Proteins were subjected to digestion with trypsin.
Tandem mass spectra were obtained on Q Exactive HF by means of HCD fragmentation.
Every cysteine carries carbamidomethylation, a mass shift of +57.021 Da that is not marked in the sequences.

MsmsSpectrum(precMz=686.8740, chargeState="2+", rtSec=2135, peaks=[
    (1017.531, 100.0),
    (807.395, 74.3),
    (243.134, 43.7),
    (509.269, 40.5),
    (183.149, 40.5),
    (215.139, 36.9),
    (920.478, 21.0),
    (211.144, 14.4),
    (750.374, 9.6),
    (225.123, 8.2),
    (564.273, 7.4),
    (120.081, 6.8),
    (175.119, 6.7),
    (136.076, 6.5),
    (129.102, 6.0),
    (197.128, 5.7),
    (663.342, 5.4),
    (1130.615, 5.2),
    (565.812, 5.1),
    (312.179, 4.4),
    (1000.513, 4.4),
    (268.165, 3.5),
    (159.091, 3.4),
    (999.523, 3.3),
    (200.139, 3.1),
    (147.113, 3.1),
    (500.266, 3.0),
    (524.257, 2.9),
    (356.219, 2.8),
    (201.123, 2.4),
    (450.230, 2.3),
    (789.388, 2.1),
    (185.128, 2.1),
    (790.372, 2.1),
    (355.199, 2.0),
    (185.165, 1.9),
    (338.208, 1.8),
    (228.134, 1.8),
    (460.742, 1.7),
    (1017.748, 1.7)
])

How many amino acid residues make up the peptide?
Residues: 13.

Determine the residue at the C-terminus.
R = arginine.

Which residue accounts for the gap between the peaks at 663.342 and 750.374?
Subtraction gives 87.032, which matches the residue mass of serine (S) (87.032).

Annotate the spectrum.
{"175.119": "y1+", "450.230": "y4+", "564.273": "y5+", "663.342": "y6+", "750.374": "y7+", "807.395": "y8+", "920.478": "y9+", "460.742": "y9++", "1017.531": "y10+", "509.269": "y10++", "1130.615": "y11+", "565.812": "y11++", "243.134": "b2+", "356.219": "b3+", "789.388": "y8-H2O+", "790.372": "y8-NH3+", "999.523": "y10-H2O+", "1000.513": "y10-NH3+", "500.266": "y10-H2O++", "225.123": "b2-H2O+", "338.208": "b3-H2O+", "215.139": "a2+", "183.149": "LP-CO internal", "211.144": "LP internal", "268.165": "PIG internal", "355.199": "PIGS internal"}

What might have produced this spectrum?
ELLPIGSVNSSTR
How sure: almost certain, 99%

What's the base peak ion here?
The peak at m/z 1017.531 is the ion y10+, which here means the last 10 residues (PIGSVNSSTR), charge 1+.

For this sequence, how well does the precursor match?
That is an error of -1.7 ppm, since the calculated m/z is 686.8752.

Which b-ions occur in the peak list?
b2 and b3.

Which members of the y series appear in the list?
y1, y4, y5, y6, y7, y8, y9, y10 and y11.